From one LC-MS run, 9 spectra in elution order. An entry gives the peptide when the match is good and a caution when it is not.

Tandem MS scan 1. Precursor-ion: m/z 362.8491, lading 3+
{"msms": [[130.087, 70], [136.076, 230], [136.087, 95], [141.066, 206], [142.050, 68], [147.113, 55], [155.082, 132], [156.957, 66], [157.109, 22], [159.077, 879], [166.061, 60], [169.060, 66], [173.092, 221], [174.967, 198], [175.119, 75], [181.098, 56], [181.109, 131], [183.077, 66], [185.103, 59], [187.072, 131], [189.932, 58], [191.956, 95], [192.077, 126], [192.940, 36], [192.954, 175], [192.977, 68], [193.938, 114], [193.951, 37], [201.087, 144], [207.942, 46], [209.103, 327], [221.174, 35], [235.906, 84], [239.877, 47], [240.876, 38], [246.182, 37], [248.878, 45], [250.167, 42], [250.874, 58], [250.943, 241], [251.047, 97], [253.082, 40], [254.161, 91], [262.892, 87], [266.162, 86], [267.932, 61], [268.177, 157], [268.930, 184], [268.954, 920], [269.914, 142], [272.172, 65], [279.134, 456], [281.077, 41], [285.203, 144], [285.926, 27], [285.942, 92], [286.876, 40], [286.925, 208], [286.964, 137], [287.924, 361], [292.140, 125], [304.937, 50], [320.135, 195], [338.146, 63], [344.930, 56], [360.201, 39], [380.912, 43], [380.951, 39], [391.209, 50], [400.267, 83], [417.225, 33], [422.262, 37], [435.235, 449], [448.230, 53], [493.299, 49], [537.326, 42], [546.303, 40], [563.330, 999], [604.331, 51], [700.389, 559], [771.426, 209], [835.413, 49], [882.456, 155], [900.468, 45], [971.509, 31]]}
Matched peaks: 279.134 is y2 +PY | 435.235 is y3 +R | 563.330 is y4 +K | 700.389 is y5 +H | 771.426 is y6 +A | 900.468 is y7 +E | 971.509 is y8 +A | 187.072 is b2 +DA | 417.225 is y3-H2O | 546.303 is y4-NH3 | 882.456 is y7-H2O | 169.060 is b2-H2O | 159.077 is a2 | 320.135 is internal EAH-H2O | 338.146 is internal EAH | 422.262 is internal HKR | 493.299 is internal AHKR | 136.076 is Y immonium
Proposed peptide: DAEAHKRPY
Confidence: 99%
Taxon: Equus caballus | Order taken from the database: P8-Y9

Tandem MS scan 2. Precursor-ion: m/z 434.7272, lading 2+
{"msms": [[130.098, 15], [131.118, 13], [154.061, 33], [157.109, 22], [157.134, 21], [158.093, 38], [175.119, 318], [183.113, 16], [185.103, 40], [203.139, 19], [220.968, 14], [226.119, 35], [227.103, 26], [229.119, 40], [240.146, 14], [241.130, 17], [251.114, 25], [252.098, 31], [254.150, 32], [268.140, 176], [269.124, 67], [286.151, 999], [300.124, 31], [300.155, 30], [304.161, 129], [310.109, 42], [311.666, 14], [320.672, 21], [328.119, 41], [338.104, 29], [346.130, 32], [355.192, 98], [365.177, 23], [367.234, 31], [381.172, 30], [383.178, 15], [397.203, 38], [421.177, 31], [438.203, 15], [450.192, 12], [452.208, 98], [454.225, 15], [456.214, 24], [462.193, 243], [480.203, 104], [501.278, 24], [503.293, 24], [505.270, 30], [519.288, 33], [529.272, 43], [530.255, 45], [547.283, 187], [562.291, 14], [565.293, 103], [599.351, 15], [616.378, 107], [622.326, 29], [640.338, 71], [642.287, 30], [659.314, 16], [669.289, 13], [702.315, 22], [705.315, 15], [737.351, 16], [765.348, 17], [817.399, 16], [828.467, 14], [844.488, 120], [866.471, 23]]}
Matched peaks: 175.119 is y1 +R | 328.119 is y2 +E[Cation:Al] | 456.214 is y3 +K | 640.338 is y5 +AL | 320.672 is y5++ | 229.119 is b2 +LD | 300.155 is b3 +A | 157.109 is y1-H2O | 158.093 is y1-NH3 | 310.109 is y2-H2O | 438.203 is y3-H2O | 622.326 is y5-H2O | 311.666 is y5-H2O++ | 737.351 is y6-H2O
Proposed peptide: LDALKER with an aluminium ion in place of three protons (+23.958 Da) (unlocalised)
Confidence: 90%
Taxon: Equus caballus

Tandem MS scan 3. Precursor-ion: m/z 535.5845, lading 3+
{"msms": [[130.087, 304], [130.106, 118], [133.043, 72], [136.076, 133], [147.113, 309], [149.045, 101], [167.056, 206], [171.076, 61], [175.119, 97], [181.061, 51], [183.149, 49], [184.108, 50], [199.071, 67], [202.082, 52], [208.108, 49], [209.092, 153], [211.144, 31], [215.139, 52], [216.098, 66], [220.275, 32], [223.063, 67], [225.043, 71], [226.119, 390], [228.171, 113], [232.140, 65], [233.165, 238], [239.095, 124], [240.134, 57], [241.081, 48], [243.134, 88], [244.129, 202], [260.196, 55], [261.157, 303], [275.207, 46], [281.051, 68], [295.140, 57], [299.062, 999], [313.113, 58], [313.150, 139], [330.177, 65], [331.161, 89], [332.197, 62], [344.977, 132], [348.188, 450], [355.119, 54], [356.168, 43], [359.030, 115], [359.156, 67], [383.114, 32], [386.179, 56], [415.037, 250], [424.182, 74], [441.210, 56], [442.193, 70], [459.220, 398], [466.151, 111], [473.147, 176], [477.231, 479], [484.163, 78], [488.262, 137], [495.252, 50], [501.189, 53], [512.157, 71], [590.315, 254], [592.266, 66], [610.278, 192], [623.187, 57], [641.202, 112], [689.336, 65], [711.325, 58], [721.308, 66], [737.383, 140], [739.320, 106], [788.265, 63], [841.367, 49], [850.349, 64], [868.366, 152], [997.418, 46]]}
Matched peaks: 147.113 is y1 +K | 261.157 is y2 +N | 348.188 is y3 +S | 477.231 is y4 +E | 590.315 is y5 +I | 737.383 is y6 +F | 228.171 is b2 +VK | 495.252 is b4 +KD[Cation:Al] | 610.278 is b5 +D | 739.320 is b6 +E | 868.366 is b7 +E | 130.087 is y1-NH3 | 244.129 is y2-NH3 | 330.177 is y3-H2O | 331.161 is y3-NH3 | 459.220 is y4-H2O | 211.144 is b2-NH3 | 592.266 is b5-H2O | 721.308 is b6-H2O | 850.349 is b7-H2O | 997.418 is b8-H2O | 711.325 is a6 | 383.114 is internal KD[Cation:Al]D | 512.157 is internal KD[Cation:Al]DE
Proposed peptide: VKKDDEEFIESNK with an aluminium ion in place of three protons (+23.958 Da) (unlocalised)
Confidence: 90%
Taxon: Equus caballus

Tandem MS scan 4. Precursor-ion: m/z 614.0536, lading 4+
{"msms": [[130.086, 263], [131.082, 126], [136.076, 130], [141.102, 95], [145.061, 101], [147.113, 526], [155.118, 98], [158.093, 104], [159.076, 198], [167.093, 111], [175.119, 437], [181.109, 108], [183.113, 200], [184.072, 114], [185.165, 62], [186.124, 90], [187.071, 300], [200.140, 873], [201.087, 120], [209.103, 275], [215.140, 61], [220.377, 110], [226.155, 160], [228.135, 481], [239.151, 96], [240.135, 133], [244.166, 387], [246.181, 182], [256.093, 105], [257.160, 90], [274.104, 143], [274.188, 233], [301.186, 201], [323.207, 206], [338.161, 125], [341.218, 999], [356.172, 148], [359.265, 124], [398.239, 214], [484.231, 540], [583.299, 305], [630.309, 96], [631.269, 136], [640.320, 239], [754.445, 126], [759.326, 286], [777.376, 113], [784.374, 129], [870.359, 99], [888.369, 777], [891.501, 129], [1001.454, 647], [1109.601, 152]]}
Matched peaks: 147.113 is y1 +K | 244.166 is y2 +P | 341.218 is y3 +P | 754.445 is y6 +VE[Carbamidomethyl]K | 891.501 is y7 +H | 1109.601 is y9 +AF | 209.103 is b2 +HA | 356.172 is b3 +F | 484.231 is b5 +AG | 583.299 is b6 +V | 640.320 is b7 +G | 784.374 is b9 +SG | 130.086 is y1-NH3 | 226.155 is y2-H2O | 323.207 is y3-H2O | 338.161 is b3-H2O | 181.109 is a2 | 228.135 is internal AGV | 256.093 is internal SGE-H2O | 274.104 is internal SGE
Proposed peptide: HAFAGVGSGESASGEAFHVE[Carbamidomethyl]KPPK
Confidence: 35%
Other possibilities: HAFAGVGSGESASGEAFHVEK[Carbamidomethyl]PPK, 35%; HAFAGVGSGESASGEAFH[Carbamidomethyl]VEKPPK, 5%

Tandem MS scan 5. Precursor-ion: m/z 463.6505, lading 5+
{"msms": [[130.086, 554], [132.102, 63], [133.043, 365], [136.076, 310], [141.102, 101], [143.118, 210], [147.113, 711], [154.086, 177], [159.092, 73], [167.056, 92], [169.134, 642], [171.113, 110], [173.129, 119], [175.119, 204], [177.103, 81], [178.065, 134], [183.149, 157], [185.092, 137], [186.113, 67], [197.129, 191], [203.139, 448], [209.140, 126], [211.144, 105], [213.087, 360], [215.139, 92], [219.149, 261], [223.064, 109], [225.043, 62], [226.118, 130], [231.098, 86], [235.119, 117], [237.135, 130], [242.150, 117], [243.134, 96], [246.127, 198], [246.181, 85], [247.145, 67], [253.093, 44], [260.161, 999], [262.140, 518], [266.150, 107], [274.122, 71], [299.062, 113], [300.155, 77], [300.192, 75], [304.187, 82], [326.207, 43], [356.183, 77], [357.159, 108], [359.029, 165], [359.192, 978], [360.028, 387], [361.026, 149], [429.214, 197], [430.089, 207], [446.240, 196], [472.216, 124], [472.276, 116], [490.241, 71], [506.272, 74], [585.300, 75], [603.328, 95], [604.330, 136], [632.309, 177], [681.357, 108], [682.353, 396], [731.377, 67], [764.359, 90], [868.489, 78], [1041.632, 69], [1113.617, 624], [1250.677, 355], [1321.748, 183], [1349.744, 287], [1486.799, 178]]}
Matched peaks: 147.113 is y1 +K | 262.140 is y2 +D | 359.192 is y3 +P | 472.276 is y4 +L | 632.309 is y5 +C[Carbamidomethyl] | 731.377 is y6 +V | 171.113 is b1 +[Carbamidomethyl]-L | 1113.617 is b9 | 1250.677 is b10 +H | 1349.744 is b11 +V | 1486.799 is b12 +H | 130.086 is y1-NH3 | 143.118 is a1 | 1321.748 is a11 | 357.159 is internal PVC[Carbamidomethyl] | 133.043 is C(cam) immonium
Proposed peptide: [Carbamidomethyl]-LRRPIAFSDHVHPVC[Carbamidomethyl]LPDK
Confidence: 75%

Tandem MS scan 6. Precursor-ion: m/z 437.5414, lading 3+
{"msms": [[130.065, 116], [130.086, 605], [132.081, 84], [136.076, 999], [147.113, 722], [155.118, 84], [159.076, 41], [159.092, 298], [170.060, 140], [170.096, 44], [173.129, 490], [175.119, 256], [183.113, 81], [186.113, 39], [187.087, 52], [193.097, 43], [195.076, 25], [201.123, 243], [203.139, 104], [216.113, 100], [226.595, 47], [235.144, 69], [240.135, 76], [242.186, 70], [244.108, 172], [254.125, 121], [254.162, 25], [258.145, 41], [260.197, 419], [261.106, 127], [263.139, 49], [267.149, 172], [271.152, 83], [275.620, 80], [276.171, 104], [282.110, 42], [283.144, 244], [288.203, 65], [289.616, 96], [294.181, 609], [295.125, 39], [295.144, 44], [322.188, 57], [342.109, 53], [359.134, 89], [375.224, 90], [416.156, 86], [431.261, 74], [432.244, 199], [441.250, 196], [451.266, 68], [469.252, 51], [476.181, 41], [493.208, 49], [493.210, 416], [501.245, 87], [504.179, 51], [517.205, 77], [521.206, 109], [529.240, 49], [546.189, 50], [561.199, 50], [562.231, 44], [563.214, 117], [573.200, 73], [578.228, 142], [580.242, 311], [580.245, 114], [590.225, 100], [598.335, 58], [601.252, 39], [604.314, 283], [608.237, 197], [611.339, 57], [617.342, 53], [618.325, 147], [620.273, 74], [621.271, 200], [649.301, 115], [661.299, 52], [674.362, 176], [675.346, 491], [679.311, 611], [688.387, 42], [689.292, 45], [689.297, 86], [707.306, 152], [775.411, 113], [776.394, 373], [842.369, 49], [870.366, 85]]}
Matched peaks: 147.113 is y1 +K | 294.181 is y2 +F | 441.250 is y3 +F | 604.314 is y4 +Y | 271.152 is b2 +NR | 521.206 is b4 +PE[Cation:Al] | 261.106 is b4++ | 608.237 is b5 +S | 707.306 is b6 +V | 870.366 is b7 +Y | 130.086 is y1-NH3 | 276.171 is y2-H2O | 254.125 is b2-NH3 | 504.179 is b4-NH3 | 590.225 is b5-H2O | 689.292 is b6-H2O | 493.210 is a4 | 580.242 is a5 | 679.311 is a6 | 842.369 is a7 | 136.076 is Y immonium
Proposed peptide: NRPESVYFFK and an aluminium ion in place of three protons (+23.958 Da), position not fixed by the fragments
Confidence: 90%
Taxon: Equus caballus

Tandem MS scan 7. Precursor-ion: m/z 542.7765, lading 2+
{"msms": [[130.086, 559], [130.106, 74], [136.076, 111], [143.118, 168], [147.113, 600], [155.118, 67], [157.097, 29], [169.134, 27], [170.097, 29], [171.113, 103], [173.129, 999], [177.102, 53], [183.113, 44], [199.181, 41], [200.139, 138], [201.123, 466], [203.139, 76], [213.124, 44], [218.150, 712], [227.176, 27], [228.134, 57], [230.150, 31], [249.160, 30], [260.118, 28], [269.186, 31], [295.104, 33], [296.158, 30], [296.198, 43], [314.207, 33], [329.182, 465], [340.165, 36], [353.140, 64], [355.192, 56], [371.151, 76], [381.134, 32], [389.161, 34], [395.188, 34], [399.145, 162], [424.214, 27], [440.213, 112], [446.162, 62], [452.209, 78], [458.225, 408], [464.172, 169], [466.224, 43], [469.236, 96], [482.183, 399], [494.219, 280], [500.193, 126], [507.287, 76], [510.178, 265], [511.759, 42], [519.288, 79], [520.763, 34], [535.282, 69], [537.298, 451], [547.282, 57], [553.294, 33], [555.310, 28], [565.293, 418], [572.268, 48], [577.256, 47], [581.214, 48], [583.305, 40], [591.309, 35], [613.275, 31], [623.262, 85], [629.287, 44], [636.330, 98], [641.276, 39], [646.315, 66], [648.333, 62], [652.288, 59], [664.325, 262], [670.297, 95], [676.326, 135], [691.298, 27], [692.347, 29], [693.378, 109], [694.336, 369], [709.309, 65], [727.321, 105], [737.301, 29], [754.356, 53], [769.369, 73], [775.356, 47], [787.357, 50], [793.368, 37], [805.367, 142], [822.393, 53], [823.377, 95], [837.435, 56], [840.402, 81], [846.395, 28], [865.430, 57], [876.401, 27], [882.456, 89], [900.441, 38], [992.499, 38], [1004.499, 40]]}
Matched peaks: 147.113 is y1 +K | 218.150 is y2 +A | 371.151 is y3 +E[Cation:Al] | 500.193 is y4 +E | 613.275 is y5 +L | 201.123 is b2 +SL | 314.207 is b3 +L | 130.086 is y1-NH3 | 200.139 is y2-H2O | 353.140 is y3-H2O | 482.183 is y4-H2O | 183.113 is b2-H2O | 296.198 is b3-H2O | 173.129 is a2
Proposed peptide: SLLGTLEEAK, carrying an aluminium ion in place of three protons (+23.958 Da) at an undetermined site
Confidence: 90%
Taxon: Equus caballus

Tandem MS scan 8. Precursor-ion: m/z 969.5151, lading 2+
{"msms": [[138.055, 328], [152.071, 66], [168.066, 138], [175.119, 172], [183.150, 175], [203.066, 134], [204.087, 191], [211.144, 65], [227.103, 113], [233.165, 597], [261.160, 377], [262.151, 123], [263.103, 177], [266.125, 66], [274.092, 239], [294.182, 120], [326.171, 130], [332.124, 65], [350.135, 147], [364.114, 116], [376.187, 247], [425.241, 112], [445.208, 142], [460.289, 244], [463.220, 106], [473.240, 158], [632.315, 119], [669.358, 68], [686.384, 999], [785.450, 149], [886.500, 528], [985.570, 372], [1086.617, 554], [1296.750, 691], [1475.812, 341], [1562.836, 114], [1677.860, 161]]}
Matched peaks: no ion series assigned
Proposed peptide: unidentified

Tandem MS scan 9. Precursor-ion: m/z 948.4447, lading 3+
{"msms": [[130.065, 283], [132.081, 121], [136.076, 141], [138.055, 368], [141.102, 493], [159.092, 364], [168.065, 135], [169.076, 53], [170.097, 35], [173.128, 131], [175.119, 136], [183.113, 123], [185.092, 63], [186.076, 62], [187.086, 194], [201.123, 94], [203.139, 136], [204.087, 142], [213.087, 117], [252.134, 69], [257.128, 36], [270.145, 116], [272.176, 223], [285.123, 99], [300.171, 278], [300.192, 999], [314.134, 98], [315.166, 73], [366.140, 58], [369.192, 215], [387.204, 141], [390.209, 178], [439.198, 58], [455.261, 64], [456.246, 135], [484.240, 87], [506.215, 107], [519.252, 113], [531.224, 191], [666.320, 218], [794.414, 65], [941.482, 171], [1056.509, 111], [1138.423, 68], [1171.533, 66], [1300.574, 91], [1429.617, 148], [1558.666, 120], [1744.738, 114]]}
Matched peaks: 175.119 is y1 +R | 390.209 is y3 +SQ | 519.252 is y4 +E | 666.320 is y5 +F | 794.414 is y6 +K | 941.482 is y7 +F | 1056.509 is y8 +D | 1171.533 is y9 +D | 1300.574 is y10 +E | 1429.617 is y11 +E | 1558.666 is y12 +E | 1744.738 is y13 +W | 300.171 is b2 +LW | 387.204 is b3 +S | 369.192 is b3-H2O | 272.176 is a2 | 314.134 is internal PDT | 315.166 is internal SLN | 484.240 is internal PDTGL | 159.092 is W immonium
Proposed peptide: LWSLNPDTGLWEEEDDFKFESQR at M+2
Confidence: 98%
Taxon: Equus caballus | Order taken from the database: L1-W2, L4-L10, S21-Q22

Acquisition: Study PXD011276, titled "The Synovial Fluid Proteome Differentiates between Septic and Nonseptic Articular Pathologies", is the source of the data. Sample organism: Equus caballus. The study profiles the equine synovial fluid proteome to find protein markers that separate septic from non-septic joint disease, and osteoarthritis from osteochondrosis. Synovial fluid from clinically diagnosed horses and from healthy abattoir joints was compared by label-free quantitative proteomics. The runs here cover the healthy, osteoarthritis and osteochondrosis groups. The digesting enzyme was trypsin. Which instrument? Q Exactive.